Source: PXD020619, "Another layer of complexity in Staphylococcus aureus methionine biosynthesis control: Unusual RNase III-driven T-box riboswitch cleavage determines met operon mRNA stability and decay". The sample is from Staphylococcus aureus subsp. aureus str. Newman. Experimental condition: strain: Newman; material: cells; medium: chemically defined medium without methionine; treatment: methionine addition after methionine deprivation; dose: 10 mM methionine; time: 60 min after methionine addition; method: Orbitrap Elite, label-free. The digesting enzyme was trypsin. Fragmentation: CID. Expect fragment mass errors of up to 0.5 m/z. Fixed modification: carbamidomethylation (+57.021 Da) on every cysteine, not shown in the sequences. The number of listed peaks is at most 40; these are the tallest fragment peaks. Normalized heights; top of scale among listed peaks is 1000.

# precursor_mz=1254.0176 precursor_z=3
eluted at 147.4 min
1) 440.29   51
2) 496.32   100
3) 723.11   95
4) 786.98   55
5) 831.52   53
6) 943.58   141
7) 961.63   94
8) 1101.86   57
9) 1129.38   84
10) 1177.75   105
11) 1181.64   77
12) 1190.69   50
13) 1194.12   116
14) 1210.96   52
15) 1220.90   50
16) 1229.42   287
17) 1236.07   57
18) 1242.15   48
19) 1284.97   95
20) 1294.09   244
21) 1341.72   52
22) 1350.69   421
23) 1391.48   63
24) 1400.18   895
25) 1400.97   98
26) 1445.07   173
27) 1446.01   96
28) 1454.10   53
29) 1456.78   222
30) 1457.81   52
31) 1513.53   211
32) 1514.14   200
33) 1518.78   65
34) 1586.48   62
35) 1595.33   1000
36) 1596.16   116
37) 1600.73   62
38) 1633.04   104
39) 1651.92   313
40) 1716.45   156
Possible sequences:
* EAQEIYNIVLEAETSAIQ[+0.9840]AIKPGIPLKDIDHIAR - 90%
PTMs: deamidation on Q18
Calculated mass: 3759.0095 Da
Intensity explained: 80%
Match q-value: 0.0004
Protein's organism: Staphylococcus aureus
Neutral mass: 3759.031 Da
Assigned peaks:
440.29 → b4-H2O
496.32 → y4
723.11 → y13++
786.98 → y14++
831.52 → b7-NH3
943.58 → b8-H2O or y17++
961.63 → b8
1101.86 → y30+++
1177.75 → y10
1194.12 → y22++
1220.90 → y23-H2O++
1236.07 → b23++
1294.09 → y24++
1341.72 → y25-H2O++
1350.69 → y25++
1391.48 → y26-H2O++
1400.18 → y26++
1445.07 → y13
1446.01 → y13 M+1
1456.78 → y27++
1514.14 → y28++
1518.78 → b28++
1586.48 → y29-H2O++
1595.33 → y29++
1633.04 → b30++
1651.92 → y30++
1716.45 → y31++